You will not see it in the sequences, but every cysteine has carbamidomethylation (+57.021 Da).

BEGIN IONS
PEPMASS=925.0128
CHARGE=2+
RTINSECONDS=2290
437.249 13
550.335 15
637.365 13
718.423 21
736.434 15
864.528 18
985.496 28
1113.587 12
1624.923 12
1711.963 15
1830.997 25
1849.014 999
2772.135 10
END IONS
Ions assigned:
985.496  y9
1113.587  y10
1624.923  y15
1711.963  y16
437.249  b4
550.335  b5
637.365  b6
736.434  b7
864.528  b8
718.423  b7-H2O
1849.014  precursor
Likeliest peptide: HSVLISVKPSSEPAIER
Posterior probability: 90%
Other contenders: none close
Calculated mass: 1848.0105 Da; Bonds covered: 7 of 16; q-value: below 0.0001; Observed mass: 1848.011 Da

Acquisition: Digested with trypsin. Data acquired on timsTOF Pro.